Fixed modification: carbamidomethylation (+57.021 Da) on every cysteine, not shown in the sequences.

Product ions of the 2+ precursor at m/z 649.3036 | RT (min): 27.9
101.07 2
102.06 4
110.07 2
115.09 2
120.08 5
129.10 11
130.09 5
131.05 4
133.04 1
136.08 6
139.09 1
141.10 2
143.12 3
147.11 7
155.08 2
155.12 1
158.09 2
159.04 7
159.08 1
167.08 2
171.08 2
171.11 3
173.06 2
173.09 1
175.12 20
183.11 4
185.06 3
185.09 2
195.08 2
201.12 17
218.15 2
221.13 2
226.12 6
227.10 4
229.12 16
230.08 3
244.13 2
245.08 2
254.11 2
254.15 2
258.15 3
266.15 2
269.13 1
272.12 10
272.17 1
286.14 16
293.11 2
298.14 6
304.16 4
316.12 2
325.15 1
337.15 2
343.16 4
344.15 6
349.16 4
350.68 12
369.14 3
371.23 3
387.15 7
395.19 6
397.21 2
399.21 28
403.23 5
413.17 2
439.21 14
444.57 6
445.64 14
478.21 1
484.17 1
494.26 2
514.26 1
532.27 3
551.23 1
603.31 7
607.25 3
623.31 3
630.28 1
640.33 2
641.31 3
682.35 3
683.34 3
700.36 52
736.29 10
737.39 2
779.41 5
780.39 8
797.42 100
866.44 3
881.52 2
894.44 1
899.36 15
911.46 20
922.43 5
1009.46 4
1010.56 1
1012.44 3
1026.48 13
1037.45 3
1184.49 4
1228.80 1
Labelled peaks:
- 175.12: y1+
- 304.16: y2+
- 403.23: y3+
- 532.27: y4+
- 603.31: y5+
- 700.36: y6+
- 350.68: y6++
- 797.42: y7+
- 399.21: y7++
- 911.46: y8+
- 1026.48: y9+
- 159.04: b1+
- 272.12: b2+
- 387.15: b3+
- 158.09: y1-NH3+
- 514.26: y4-H2O+
- 682.35: y6-H2O+
- 683.34: y6-NH3+
- 779.41: y7-H2O+
- 780.39: y7-NH3+
- 894.44: y8-NH3+
- 1009.46: y9-NH3+
- 254.11: b2-H2O+
- 369.14: b3-H2O+
- 484.17: b4-NH3+
- 131.05: a1+
- 244.13: a2+
- 201.12: int. ID-CO
- 229.12: int. ID
- 230.08: int. DN
- 266.15: int. PPA
- 298.14: int. PAE
- 343.16: int. IDN
- 395.19: int. PPAE
- 397.21: int. PAEV
- 494.26: int. PPAEV
- 623.31: int. PPAEVE
- 102.06: immonium E
Call: [Carbamyl]-DIDNPPAEVER
Certainty: 99%
Calculated mass: 1296.5946 Da
Error: -1.5 ppm
Matched intensity: 63%
Bonds covered: 10 of 10
Source protein: Perilipin-1 (PLIN1, O60240)
Protein positions: 418-428
Residues whose order the peaks leave open: none

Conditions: Source species: Homo sapiens. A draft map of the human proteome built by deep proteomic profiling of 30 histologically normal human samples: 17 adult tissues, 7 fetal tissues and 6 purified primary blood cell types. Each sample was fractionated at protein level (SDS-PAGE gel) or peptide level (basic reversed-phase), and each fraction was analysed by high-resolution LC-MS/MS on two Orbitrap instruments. The sample: clinical group: histologically normal; time: adult; material: adrenal gland; extract: basic reversed-phase peptide fractionation; method: basic reversed-phase fractionation, LTQ Orbitrap Velos; fraction: 34. Enzyme: trypsin. The fragmentation method was HCD.